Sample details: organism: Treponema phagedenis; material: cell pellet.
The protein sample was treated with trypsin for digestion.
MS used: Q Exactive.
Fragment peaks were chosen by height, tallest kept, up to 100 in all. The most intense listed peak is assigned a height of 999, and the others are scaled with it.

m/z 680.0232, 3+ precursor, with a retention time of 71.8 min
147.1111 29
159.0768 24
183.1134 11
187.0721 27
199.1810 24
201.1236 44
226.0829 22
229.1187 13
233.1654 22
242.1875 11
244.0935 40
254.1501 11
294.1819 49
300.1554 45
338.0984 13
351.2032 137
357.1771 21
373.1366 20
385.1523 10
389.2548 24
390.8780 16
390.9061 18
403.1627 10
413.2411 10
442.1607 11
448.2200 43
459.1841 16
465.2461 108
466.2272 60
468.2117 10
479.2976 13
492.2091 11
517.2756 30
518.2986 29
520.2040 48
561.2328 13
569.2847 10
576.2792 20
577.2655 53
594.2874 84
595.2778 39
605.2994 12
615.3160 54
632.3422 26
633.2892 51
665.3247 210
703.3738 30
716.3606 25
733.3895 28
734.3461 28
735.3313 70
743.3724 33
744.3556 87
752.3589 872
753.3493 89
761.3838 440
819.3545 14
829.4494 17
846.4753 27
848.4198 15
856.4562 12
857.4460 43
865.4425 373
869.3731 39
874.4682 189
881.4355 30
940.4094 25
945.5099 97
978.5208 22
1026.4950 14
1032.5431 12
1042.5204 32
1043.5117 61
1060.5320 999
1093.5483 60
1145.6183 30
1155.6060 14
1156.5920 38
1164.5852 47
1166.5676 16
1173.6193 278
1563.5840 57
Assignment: KLFENEIADLISAENGFK
Conf.: 99%
Could also be: none
PTMs: none | Calculated monoisotopic mass: 2037.0419 Da | Precursor mass error: +2.9 ppm | Intensity explained: 87% | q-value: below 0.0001 | Precursor neutral mass: 2037.048 Da
Peak identities:
- 147.1111: y(1)
- 159.0768: SA internal
- 183.1134: IS-H2O internal
- 187.0721: AD internal
- 201.1236: IS internal
- 226.0829: EN-H2O internal
- 229.1187: DL internal
- 242.1875: b(2)
- 244.0935: EN internal
- 294.1819: y(2)
- 300.1554: IAD internal
- 351.2032: y(3)
- 357.1771: NEI internal
- 373.1366: ENE internal
- 389.2548: b(3)
- 413.2411: IADL internal
- 448.2200: y(4)-NH3
- 465.2461: y(4)
- 518.2986: b(4)
- 520.2040: FENE internal
- 576.2792: y(5)-H2O
- 577.2655: y(5)-NH3
- 594.2874: y(5)
- 615.3160: b(5)-NH3
- 632.3422: b(5)
- 665.3247: y(6)
- 733.3895: a(6)
- 734.3461: y(7)-H2O
- 735.3313: y(7)-NH3
- 743.3724: b(6)-H2O
- 744.3556: b(6)-NH3
- 752.3589: y(7)
- 761.3838: b(6)
- 846.4753: a(7)
- 848.4198: y(8)-NH3
- 856.4562: b(7)-H2O
- 857.4460: b(7)-NH3
- 865.4425: y(8)
- 874.4682: b(7)
- 945.5099: b(8)
- 978.5208: y(9)
- 1032.5431: a(9)
- 1042.5204: b(9)-H2O
- 1043.5117: b(9)-NH3
- 1060.5320: b(9)
- 1093.5483: y(10)
- 1145.6183: a(10)
- 1155.6060: b(10)-H2O
- 1156.5920: b(10)-NH3
- 1164.5852: y(11)
- 1173.6193: b(10)